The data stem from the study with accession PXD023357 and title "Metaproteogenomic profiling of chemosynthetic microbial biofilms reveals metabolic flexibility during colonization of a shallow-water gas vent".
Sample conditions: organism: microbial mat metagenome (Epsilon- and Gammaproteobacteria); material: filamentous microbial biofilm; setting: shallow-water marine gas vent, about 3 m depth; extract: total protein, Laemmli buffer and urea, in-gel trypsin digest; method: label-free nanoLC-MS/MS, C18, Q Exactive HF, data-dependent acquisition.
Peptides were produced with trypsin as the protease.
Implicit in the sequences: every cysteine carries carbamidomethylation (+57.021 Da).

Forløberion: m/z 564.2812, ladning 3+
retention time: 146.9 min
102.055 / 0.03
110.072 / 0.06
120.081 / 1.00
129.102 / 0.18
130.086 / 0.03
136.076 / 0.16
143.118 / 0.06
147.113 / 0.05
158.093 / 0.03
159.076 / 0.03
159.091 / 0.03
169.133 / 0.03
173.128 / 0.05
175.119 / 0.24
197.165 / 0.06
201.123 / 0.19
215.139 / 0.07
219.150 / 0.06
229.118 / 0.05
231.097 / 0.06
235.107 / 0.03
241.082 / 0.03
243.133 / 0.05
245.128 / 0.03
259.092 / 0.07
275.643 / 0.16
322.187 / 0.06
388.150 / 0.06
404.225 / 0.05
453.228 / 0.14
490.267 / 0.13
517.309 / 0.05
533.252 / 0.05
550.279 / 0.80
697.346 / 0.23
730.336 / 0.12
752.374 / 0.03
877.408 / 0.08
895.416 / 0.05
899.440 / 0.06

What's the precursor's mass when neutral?
Applying (m/z − 1.00728) × 3 yields 1689.822 Da.

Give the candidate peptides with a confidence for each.
EEFVKDFVFPMFR - firm

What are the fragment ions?
- a1, 102.055
- immonium F, 120.081
- y1-NH3, 158.093
- y1, 175.119
- a2, 231.097
- b2-H2O, 241.082
- int(FP), 245.128
- b2, 259.092
- y4^2, 275.643
- y2, 322.187
- b3-H2O, 388.150
- y3, 453.228
- int(FVKD), 490.267
- y4-NH3, 533.252
- y4, 550.279
- y5, 697.346
- b6-H2O, 730.336
- b7-H2O, 877.408
- b7, 895.416

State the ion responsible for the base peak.
The signal at m/z 120.081 is annotated immonium F: the immonium ion of phenylalanine.